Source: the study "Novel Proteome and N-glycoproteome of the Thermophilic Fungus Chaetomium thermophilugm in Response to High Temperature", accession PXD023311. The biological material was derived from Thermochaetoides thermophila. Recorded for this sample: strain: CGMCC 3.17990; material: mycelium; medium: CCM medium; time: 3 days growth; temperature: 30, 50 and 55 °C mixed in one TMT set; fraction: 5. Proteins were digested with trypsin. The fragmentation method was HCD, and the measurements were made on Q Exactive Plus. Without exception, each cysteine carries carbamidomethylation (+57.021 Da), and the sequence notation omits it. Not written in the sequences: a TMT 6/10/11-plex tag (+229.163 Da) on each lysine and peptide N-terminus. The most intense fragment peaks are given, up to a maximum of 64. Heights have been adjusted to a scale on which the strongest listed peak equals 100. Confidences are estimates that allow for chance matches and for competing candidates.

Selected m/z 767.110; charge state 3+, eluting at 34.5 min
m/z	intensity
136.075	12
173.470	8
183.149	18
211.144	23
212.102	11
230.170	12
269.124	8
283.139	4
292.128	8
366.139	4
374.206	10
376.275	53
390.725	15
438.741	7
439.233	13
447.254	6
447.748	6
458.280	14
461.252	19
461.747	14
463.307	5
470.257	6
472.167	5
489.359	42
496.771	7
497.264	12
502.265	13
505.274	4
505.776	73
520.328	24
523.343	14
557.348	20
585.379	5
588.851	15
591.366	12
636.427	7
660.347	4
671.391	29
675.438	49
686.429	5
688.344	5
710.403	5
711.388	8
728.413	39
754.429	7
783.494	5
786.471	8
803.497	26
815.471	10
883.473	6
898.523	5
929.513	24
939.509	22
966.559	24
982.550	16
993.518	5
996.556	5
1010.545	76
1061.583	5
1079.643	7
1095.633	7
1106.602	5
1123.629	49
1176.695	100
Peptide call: IDVNGPNAIPLYQWLK (confidence 99%)
PTMs: only the fixed ones
Molecular formula: C103[13C]8H173N23[15N]2O27
Backbone bonds with an ion: 13 of 15
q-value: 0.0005
Source protein: Glutathione peroxidase (CTHT_0029180, G0S830)
Species: Chaetomium thermophilum
Observed mass: 2298.308 Da
Order taken from the database: I1-D2, P6-N7
What each peak is: 136.075 is imm. Y, 183.149 is int(IP-CO), 211.144 is int(IP), 212.102 is int(PN), 230.170 is cleaved tag, 269.124 is int(NGP), 283.139 is int(PNA), 292.128 is int(YQ), 374.206 is int(PLY), 376.275 is y1, 458.280 is b2, 489.359 is y2, 502.265 is int(PLYQ), 557.348 is b3, 588.851 is y7^2, 671.391 is b4, 675.438 is y3, 688.344 is int(PLYQW), 710.403 is b5-H2O, 711.388 is b5-NH3, 728.413 is b5, 803.497 is y4, 939.509 is b7, 966.559 is y5, 982.550 is a8, 993.518 is b8-NH3, 1010.545 is b8, 1079.643 is y6, 1095.633 is a9, 1106.602 is b9-NH3, 1123.629 is b9, 1176.695 is y7